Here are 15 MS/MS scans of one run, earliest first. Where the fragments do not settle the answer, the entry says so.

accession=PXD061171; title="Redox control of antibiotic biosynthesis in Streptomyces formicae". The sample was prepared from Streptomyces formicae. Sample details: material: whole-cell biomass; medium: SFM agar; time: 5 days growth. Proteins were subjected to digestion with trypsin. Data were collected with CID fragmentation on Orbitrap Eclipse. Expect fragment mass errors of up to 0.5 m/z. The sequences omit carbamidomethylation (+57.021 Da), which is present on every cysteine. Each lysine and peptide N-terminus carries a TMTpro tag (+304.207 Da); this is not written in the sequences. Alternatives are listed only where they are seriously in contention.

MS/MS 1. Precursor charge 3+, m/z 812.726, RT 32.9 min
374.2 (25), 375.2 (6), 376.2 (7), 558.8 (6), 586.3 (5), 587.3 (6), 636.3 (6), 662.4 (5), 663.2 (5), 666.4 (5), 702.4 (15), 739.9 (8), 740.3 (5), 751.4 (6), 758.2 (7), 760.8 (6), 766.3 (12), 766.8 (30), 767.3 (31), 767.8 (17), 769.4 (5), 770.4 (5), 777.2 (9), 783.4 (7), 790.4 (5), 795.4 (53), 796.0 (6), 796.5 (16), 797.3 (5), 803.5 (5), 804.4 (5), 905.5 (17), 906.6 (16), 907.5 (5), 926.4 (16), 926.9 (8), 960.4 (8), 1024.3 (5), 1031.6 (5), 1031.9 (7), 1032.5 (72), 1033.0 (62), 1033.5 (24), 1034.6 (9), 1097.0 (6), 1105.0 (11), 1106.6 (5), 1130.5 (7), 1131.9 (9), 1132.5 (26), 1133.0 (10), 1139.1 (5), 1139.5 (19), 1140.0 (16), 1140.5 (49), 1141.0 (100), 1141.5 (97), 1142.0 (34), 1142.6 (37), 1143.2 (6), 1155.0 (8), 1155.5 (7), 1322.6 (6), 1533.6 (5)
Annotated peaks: 374.2 [y3 +QAR] | 586.3 [y5 +PD] | 666.4 [y12^2+] | 766.8 [y14^2+ +EA] | 376.2 [b1 +A] | 662.4 [b4 +SQA] | 790.4 [b5 +Q] | 905.5 [b6 +D] | 1031.9 [b17^2+] | 1131.9 [b19^2+ +QA] | 767.3 [y7-18] | 375.2 [y3 iso1]
Matches:
1. ASQAQDEASERSSQAPDQAR (highly likely)
Modified residues: only the fixed ones | Molecular formula: C90[13C]7H159N31[15N]2O40 | From protein: CsbD-like domain-containing protein (KY5_3369, A0A291QA62) | Residues: 33-52 | Neutral mass: 2435.156 Da

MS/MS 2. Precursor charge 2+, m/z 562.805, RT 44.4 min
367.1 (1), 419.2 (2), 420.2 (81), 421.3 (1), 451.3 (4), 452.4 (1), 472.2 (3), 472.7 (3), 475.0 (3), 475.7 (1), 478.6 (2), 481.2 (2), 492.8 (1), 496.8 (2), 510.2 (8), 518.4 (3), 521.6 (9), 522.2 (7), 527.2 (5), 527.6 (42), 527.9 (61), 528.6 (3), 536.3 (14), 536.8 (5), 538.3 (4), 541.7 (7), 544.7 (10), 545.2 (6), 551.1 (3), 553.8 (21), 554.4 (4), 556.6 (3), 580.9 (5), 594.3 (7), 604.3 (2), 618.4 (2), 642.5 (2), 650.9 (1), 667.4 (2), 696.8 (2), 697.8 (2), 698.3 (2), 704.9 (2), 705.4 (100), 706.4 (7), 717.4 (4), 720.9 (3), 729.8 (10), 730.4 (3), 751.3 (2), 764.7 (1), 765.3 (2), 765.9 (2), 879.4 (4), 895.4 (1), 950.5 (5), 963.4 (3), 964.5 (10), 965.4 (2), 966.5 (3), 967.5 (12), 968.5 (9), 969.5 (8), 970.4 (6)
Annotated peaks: 705.4 [y6] | 420.2 [b1 +D] | 751.3 [b4 +PSF] | 879.4 [b5 +Q] | 950.5 [b6 +A] | 553.8 [parent-18^2+] | 421.3 [b1 iso1] | 706.4 [y6 iso1]
Matches:
1. DPSFQAR (highly likely)
Modified residues: only the fixed ones | Molecular formula: C43[13C]7H78N12[15N]2O15 | Neutral mass: 1123.595 Da

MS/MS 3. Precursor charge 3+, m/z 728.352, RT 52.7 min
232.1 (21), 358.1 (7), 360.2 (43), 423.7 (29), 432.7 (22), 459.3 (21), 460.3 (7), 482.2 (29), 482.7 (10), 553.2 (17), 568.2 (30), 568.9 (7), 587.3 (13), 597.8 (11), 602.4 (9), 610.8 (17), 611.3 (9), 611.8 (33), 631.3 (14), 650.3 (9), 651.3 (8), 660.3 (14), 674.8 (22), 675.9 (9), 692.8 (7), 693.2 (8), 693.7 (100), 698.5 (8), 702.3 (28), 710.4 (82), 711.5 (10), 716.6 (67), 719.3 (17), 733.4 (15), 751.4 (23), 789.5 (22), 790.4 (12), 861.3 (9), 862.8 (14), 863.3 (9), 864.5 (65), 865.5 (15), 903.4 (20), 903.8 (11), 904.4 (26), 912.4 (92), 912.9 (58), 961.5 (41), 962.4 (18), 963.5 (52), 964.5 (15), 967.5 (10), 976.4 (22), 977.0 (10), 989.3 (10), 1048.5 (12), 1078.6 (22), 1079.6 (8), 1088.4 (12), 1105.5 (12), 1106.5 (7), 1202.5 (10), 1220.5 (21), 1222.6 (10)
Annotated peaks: 232.1 [y2 +GR] | 360.2 [y3 +Q] | 459.3 [y4 +V] | 587.3 [y5 +Q] | 702.3 [y6 +D] | 789.5 [y7 +S] | 904.4 [y8 +D] | 961.5 [y9 +G] | 1048.5 [y10 +S] | 1105.5 [y11 +G] | 553.2 [y11^2+] | 1220.5 [y12 +D] | 610.8 [y12^2+] | 660.3 [y13^2+ +V] | 716.6 [y14^2+ +I] | 650.3 [b3 +DET] | 751.4 [b4 +T] | 864.5 [b5 +I] | 963.5 [b6 +V] | 1078.6 [b7 +D] | 1222.6 [b9 +GS] | 611.8 [b9^2+] | 862.8 [b14^2+] | 912.4 [b15^2+ +V] | 976.4 [b16^2+ +Q] | 1088.4 [y11-17] | 1202.5 [y12-18] | 631.3 [b10-18^2+] | 967.5 [b16-18^2+] | 460.3 [y4 iso1] | 790.4 [y7 iso1] | 865.5 [b5 iso1] | 962.4 [y9 iso1] | 964.5 [b6 iso1] | 1079.6 [b7 iso1] | 1106.5 [y11 iso1]
Matches:
1. DETTIVDGSGDSDQVQGR (almost certain)
Modified residues: only the fixed ones | Molecular formula: C81[13C]7H144N24[15N]2O38 | From protein: Chaperonin GroEL (groEL, A0A291QB28) | Residues: 326-343 | Neutral mass: 2182.034 Da

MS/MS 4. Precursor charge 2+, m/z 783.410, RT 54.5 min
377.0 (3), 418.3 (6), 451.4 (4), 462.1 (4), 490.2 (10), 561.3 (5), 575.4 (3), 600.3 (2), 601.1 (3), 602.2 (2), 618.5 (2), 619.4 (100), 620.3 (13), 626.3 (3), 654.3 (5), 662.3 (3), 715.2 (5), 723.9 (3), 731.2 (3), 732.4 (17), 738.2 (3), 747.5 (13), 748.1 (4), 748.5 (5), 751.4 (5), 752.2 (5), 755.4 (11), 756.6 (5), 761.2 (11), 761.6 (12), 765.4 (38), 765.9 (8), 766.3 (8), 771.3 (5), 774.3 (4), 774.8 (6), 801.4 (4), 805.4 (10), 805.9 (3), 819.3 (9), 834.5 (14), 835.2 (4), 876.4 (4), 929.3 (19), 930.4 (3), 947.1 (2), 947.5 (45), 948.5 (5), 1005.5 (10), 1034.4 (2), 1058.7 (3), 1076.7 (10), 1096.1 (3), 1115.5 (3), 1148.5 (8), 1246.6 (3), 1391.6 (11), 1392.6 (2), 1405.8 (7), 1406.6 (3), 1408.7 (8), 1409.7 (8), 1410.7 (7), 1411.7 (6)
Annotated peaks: 561.3 [y5] | 761.6 [y7 +AE] | 1148.5 [y11] | 418.3 [b1 +L] | 805.4 [b5] | 1005.5 [b7 +AE] | 1391.6 [b11] | 575.4 [a3] | 662.3 [a4] | 1392.6 [b11 iso1]
Matches:
1. LNASDAEGITDR (more likely than not)
Neutral mass: 1564.805 Da

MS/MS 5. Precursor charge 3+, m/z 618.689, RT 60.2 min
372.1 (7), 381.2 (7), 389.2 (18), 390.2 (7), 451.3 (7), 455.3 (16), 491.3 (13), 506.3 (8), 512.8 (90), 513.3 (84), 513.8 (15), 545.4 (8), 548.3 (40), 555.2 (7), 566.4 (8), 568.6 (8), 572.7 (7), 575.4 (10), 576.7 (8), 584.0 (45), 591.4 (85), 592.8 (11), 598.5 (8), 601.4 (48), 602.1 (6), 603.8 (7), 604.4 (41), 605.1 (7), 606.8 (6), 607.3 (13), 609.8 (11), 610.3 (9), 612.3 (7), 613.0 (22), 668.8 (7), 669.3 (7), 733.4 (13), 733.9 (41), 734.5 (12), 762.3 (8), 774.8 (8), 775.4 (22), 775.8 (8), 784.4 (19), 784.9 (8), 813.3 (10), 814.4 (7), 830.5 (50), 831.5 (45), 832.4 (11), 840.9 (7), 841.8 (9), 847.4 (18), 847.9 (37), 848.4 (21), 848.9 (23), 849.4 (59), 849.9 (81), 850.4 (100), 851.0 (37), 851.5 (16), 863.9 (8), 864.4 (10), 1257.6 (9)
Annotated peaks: 389.2 [y3 +TIR] | 830.5 [y7] | 598.5 [b2 +HR] | 455.3 [b5^2+ +PTL] | 512.8 [b6^2+ +D] | 576.7 [b7^2+ +Q] | 612.3 [b8^2+ +A] | 668.8 [b9^2+ +L] | 733.4 [b10^2+ +E] | 784.4 [b11^2+ +T] | 390.2 [y3 iso1]
Matches:
1. HRPTLDQALETIR (almost certain)
Modified residues: only the fixed ones | Molecular formula: C74[13C]7H137N23[15N]2O24 | From protein: Aldehyde dehydrogenase, PaaZ (KY5_4116c, A0A291QCD0) | Residues: 14-26 | Neutral mass: 1853.045 Da

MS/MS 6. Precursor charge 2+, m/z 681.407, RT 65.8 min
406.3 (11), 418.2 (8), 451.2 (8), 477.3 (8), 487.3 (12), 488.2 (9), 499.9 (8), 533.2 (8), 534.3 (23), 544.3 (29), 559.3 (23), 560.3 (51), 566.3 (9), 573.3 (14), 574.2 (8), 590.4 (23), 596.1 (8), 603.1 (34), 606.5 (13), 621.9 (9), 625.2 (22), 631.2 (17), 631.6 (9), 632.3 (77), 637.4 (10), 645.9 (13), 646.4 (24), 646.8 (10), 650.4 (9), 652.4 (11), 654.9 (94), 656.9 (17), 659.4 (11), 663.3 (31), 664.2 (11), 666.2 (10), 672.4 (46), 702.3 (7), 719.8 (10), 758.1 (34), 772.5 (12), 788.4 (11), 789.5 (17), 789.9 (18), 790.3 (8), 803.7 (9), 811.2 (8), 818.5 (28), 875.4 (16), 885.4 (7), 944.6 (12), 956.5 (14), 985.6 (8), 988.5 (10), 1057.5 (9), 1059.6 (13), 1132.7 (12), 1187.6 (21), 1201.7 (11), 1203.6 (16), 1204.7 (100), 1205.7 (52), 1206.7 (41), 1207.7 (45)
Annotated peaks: 487.3 [y4] | 544.3 [y5 +G] | 772.5 [y7 +VE] | 885.4 [y8 +I] | 956.5 [y9 +A] | 406.3 [b1 +T] | 477.3 [b2 +A] | 590.4 [b3 +I] | 818.5 [b5 +VE] | 875.4 [b6 +G] | 988.5 [b7 +L] | 1059.6 [b8 +A] | 1187.6 [b9 +Q] | 672.4 [parent-18^2+]
Matches:
1. TAIVEGLAQR (almost certain)
Modified residues: only the fixed ones | Molecular formula: C53[13C]7H105N15[15N]2O18 | From protein: ATP-dependent Clp protease ATP-binding subunit ClpA (KY5_7762c, A0A291QLR8) | Residues: 246-255 | Neutral mass: 1360.799 Da

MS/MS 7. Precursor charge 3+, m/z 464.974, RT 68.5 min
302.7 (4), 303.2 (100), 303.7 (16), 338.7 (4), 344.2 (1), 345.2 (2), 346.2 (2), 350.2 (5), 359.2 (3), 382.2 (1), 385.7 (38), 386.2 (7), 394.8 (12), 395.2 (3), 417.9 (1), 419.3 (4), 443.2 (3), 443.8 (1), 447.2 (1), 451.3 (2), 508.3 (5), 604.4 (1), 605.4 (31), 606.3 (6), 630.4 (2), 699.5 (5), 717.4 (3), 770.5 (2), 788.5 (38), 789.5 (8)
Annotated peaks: 508.3 [y2 +GK] | 605.4 [y3 +P] | 303.2 [y3^2+] | 338.7 [y4^2+ +A] | 717.4 [b4] | 359.2 [b4^2+] | 788.5 [b5 +A] | 394.8 [b5^2+] | 443.2 [b6^2+ +P] | 699.5 [b4-18] | 350.2 [b4-18^2+] | 385.7 [b5-18^2+] | 606.3 [y3 iso1] | 789.5 [b5 iso1]
Matches:
1. VLLSAPGK (almost certain)
Modified residues: only the fixed ones | Molecular formula: C52[13C]14H115N11[15N]4O16 | From protein: NAD-dependent glyceraldehyde-3-phosphate dehydrogenase (KY5_7208, A0A291QL37) | Residues: 120-127 | Neutral mass: 1391.900 Da

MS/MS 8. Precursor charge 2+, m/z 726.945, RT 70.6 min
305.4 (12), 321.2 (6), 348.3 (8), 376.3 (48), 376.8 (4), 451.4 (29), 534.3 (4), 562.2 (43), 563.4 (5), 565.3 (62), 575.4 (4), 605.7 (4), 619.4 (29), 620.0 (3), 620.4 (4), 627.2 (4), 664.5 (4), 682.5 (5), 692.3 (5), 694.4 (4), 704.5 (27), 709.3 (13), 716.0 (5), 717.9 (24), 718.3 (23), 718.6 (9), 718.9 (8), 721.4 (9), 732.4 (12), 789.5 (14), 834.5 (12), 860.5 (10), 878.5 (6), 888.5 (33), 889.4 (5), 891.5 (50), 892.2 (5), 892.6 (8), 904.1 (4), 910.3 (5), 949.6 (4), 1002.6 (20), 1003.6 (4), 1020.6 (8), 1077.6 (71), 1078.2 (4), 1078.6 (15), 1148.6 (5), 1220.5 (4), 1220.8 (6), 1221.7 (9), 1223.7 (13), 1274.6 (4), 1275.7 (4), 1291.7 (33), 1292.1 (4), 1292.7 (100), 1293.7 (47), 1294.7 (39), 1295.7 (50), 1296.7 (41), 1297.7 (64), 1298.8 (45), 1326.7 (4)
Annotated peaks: 451.4 [y1 +K] | 565.3 [y2 +N] | 664.5 [y3 +V] | 721.4 [y4 +G] | 834.5 [y5 +L] | 891.5 [y6 +G] | 1077.6 [y7 +W] | 376.3 [b1 +A] | 562.2 [b2 +W] | 619.4 [b3 +G] | 732.4 [b4 +L] | 789.5 [b5 +G] | 888.5 [b6 +V] | 1002.6 [b7 +N] | 348.3 [a1] | 534.3 [a2] | 860.5 [a6] | 704.5 [y4-17 or a4] | 717.9 [parent-18^2+] | 563.4 [b2 iso1] | 889.4 [b6 iso1] | 1003.6 [b7 iso1]
Matches:
1. AWGLGVNK (almost certain)
Modified residues: only the fixed ones | Molecular formula: C55[13C]14H111N13[15N]4O16 | From protein: D-threo-aldose 1-dehydrogenase (KY5_0078, A0A291Q0S1) | Residues: 176-183 | Neutral mass: 1451.875 Da

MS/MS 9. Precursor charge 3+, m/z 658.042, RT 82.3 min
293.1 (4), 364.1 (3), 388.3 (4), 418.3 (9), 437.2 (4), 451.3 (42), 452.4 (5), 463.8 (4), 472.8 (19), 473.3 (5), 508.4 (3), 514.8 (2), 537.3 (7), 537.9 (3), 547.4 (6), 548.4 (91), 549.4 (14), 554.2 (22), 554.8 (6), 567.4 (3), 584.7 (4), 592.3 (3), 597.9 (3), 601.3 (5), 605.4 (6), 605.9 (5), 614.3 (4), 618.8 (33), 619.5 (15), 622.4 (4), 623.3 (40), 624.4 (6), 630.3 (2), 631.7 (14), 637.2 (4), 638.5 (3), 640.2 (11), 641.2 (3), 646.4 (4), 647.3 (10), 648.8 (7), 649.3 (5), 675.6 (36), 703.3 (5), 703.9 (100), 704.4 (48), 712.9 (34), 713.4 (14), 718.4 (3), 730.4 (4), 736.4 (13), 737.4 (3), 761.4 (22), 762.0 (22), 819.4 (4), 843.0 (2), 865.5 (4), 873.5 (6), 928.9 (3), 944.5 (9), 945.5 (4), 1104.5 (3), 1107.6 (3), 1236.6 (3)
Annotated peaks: 451.3 [y1 +K] | 508.4 [y2 +G] | 623.3 [y3 +D] | 736.4 [y4 +I] | 865.5 [y5 +E] | 514.8 [y6^2+ +Y] | 418.3 [b1 +I] | 873.5 [b5] | 944.5 [b6 +A] | 472.8 [b6^2+] | 1107.6 [b7 +Y] | 554.2 [b7^2+] | 1236.6 [b8 +E] | 618.8 [b8^2+] | 675.6 [b9^2+ +I] | 761.4 [b11^2+ +DG] | 605.4 [y3-18] | 718.4 [y4-18] | 463.8 [b6-18^2+] | 452.4 [y1 iso1] | 624.4 [y3 iso1] | 737.4 [y4 iso1] | 945.5 [b6 iso1]
Matches:
1. IPVCVAYEIDGK (highly likely)
Modified residues: only the fixed ones | Molecular formula: C77[13C]14H148N16[15N]4O25S | From protein: Adenylosuccinate synthetase (purA, A0A291QCP7) | Residues: 340-351 | Neutral mass: 1971.104 Da

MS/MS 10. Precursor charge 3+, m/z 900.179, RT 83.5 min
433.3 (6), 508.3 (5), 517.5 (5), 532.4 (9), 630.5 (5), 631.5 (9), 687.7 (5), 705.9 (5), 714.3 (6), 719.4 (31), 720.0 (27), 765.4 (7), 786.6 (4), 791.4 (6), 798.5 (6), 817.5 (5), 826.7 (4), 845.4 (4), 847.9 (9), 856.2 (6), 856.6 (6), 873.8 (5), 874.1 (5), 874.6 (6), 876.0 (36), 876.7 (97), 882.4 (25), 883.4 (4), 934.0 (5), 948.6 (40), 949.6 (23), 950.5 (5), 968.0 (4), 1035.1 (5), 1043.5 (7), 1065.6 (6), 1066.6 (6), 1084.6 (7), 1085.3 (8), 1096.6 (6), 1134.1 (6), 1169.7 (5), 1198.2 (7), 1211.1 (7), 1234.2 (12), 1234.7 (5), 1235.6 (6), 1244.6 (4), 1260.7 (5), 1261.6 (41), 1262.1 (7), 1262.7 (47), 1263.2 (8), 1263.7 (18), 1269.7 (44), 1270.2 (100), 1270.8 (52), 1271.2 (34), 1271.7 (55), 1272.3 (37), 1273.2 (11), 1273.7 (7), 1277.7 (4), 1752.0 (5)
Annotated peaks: 508.3 [y4] | 765.4 [y7 +SGI] | 1065.6 [y9 +NW] | 1261.6 [y11 +PV] | 847.9 [y12^2+ +K] | 876.0 [y13^2+ +G] | 433.3 [b2 +GA] | 532.4 [b3 +V] | 948.6 [b7] | 719.4 [b9^2+ +GK] | 817.5 [b11^2+ +PV] | 874.6 [b12^2+ +N] | 1262.7 [b19^2+] | 631.5 [b4 or y11^2+] | 949.6 [b7 iso1]
Matches:
1. GAVVTTDGKPVNWSGISVFR (almost certain)
Modified residues: only the fixed ones | Molecular formula: C110[13C]14H198N28[15N]4O34 | From protein: SnoaL-like domain-containing protein (KY5_6110, A0A291QHV2) | Residues: 85-104 | Neutral mass: 2697.515 Da

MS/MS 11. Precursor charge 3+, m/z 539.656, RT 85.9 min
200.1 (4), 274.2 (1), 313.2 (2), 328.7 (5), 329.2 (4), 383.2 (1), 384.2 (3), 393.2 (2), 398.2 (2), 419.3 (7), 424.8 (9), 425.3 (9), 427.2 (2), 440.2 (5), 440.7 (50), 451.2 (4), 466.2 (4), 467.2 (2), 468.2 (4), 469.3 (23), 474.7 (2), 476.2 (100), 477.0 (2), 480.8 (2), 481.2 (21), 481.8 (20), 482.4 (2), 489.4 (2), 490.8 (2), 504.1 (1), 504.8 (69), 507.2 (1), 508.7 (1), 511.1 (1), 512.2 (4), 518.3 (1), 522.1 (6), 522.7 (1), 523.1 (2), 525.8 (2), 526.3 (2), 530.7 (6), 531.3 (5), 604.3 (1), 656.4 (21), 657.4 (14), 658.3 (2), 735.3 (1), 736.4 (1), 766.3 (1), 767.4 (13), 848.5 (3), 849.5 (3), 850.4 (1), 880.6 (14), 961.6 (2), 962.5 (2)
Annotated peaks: 656.4 [y6] | 328.7 [y6^2+] | 848.5 [b5] | 424.8 [b5^2+] | 961.6 [b6 +L] | 481.2 [b6^2+]
Matches:
1. STLELLPAVDVR (highly likely)
Modified residues: only the fixed ones | Molecular formula: C66[13C]7H126N16[15N]2O22 | From protein: Phosphoribosyl isomerase A (priA, A0A291Q6C7) | Residues: 2-13 | Neutral mass: 1615.946 Da

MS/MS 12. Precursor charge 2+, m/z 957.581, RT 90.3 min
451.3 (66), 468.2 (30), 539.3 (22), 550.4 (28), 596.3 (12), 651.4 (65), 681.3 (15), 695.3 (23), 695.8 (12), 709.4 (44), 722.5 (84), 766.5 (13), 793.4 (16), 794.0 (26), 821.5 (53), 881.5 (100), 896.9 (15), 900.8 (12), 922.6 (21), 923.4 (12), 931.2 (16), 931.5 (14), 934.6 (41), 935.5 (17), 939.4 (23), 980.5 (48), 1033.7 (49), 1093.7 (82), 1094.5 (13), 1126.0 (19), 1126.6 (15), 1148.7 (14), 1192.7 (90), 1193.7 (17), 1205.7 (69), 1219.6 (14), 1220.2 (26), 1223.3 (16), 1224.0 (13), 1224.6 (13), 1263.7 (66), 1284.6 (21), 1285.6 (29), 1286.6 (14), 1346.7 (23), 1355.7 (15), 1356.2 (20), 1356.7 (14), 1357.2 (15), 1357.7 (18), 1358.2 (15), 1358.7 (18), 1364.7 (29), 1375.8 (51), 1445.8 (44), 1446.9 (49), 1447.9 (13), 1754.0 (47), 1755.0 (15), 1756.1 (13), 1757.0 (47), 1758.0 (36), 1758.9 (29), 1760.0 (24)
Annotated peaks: 451.3 [y1 +K] | 550.4 [y2 +V] | 651.4 [y3 +T] | 722.5 [y4 +A] | 821.5 [y5 +V] | 934.6 [y6 +I] | 1033.7 [y7 +V] | 1148.7 [y8 +D] | 1205.7 [y9 +G] | 1375.8 [y11 +GI] | 1446.9 [y12 +A] | 468.2 [b1 +Y] | 539.3 [b2 +A] | 596.3 [b3 +G] | 709.4 [b4 +I] | 766.5 [b5 +G] | 881.5 [b6 +D] | 980.5 [b7 +V] | 1093.7 [b8 +I] | 1192.7 [b9 +V] | 1263.7 [b10 +A] | 1364.7 [b11 +T] | 1346.7 [b11-18] | 1445.8 [b12-18] | 935.5 [y6 iso1] | 1094.5 [b8 iso1] | 1193.7 [b9 iso1] | 1447.9 [y12 iso1]
Matches:
1. YAGIGDVIVATVK (almost certain)
Modified residues: only the fixed ones | Molecular formula: C76[13C]14H150N16[15N]4O24 | From protein: Large ribosomal subunit protein uL14 (rplN, A0ABY3WDW2) | Residues: 32-44 | Neutral mass: 1913.147 Da

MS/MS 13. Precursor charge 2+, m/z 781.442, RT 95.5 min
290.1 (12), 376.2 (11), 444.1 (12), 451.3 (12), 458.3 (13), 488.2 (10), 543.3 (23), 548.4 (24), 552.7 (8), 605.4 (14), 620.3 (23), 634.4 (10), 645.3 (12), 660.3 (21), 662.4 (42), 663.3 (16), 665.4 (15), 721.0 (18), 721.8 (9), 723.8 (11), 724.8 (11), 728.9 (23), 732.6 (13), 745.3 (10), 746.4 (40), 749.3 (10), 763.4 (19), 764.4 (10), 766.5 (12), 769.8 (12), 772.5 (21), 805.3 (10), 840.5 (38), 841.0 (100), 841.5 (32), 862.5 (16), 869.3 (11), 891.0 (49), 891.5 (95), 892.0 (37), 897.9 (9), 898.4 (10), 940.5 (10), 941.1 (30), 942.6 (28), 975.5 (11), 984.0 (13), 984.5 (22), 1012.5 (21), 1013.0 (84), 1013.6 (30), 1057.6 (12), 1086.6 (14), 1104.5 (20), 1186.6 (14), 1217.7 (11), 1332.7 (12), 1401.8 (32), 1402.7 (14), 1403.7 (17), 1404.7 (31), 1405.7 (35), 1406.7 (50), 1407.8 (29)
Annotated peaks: 458.3 [y4] | 942.6 [y8] | 1057.6 [y9 +D] | 1186.6 [y10 +E] | 376.2 [b1 +A] | 620.3 [b3 +ED] | 749.3 [b4 +E] | 862.5 [b5 +I] | 975.5 [b6 +I] | 1104.5 [b7 +E] | 1217.7 [b8 +L] | 1086.6 [b7-18] | 772.5 [parent-18^2+]
Matches:
1. AEDEIIELLGR (highly likely)
Modified residues: only the fixed ones | Molecular formula: C62[13C]7H117N15[15N]2O23 | From protein: 5-deoxy-glucuronate isomerase (KY5_2884c, A0A291Q8E3) | Residues: 64-74 | Neutral mass: 1560.869 Da

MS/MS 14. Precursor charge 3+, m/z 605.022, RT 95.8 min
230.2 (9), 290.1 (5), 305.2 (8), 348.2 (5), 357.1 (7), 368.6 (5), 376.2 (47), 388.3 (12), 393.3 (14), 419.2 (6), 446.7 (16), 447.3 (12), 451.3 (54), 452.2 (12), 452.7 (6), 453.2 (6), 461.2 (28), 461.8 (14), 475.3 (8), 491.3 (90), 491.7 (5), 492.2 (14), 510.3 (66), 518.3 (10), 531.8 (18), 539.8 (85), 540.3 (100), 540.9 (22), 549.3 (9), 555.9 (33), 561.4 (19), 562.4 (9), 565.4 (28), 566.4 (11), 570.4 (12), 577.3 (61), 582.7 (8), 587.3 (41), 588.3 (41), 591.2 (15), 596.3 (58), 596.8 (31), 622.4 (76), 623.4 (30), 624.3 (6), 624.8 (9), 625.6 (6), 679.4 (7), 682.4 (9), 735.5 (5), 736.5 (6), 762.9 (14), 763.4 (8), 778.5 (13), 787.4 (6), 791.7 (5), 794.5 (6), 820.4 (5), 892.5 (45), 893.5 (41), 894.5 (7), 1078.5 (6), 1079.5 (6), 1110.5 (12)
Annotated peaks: 451.3 [y1 +K] | 565.4 [y2 +N] | 622.4 [y3 +G] | 735.5 [y4 +L] | 461.2 [y5^2+ +W] | 892.5 [b5] | 446.7 [b5^2+] | 1078.5 [b6 +W] | 539.8 [b6^2+] | 596.3 [b7^2+ +L] | 624.8 [b8^2+ +G] | 587.3 [b7-18^2+] | 452.2 [y1 iso1] | 566.4 [y2 iso1] | 623.4 [y3 iso1]
Matches:
1. YDPLVWLGNK (highly likely)
Modified residues: only the fixed ones | Molecular formula: C74[13C]14H135N15[15N]4O21 | From protein: Succinate dehydrogenase iron-sulfur protein (KY5_5205c, A0A291QFI7) | Residues: 241-250 | Neutral mass: 1812.044 Da

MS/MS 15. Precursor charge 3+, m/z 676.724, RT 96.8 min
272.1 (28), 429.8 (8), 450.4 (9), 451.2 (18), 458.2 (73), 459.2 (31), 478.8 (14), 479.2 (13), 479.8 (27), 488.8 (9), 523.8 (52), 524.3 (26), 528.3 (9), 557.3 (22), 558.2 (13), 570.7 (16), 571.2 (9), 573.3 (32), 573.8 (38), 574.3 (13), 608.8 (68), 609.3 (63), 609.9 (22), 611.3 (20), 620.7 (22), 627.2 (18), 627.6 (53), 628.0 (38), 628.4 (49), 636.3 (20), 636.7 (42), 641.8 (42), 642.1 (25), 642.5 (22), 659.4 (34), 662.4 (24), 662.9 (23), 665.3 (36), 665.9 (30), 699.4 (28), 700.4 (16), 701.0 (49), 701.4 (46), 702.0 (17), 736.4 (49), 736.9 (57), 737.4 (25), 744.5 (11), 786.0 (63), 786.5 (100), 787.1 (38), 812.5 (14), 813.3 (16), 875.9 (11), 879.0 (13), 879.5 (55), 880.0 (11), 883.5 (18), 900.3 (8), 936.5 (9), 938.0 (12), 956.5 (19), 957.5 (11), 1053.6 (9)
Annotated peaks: 272.1 [y2 +PR] | 458.2 [y3 +W] | 557.3 [y4 +V] | 699.4 [y6 +AA] | 812.5 [y7 +L] | 883.5 [y8 +A] | 1053.6 [y10 +AV] | 523.8 [b9^2+] | 573.8 [b10^2+ +V] | 608.8 [b11^2+ +A] | 665.3 [b12^2+ +L] | 701.0 [b13^2+ +A] | 736.9 [b14^2+ +A] | 786.0 [b15^2+ +V] | 879.5 [b16^2+ +W] | 611.3 [y5-17] | 528.3 [b3-18] | 459.2 [y3 iso1] | 700.4 [y6 iso1]
Matches:
1. GSPGVTTAAVALAAVWPR (highly likely)
Modified residues: only the fixed ones | Molecular formula: C86[13C]7H151N23[15N]2O25 | From protein: Uncharacterized protein (KY5_4675, A0A291QE07) | Residues: 11-28 | Neutral mass: 2027.150 Da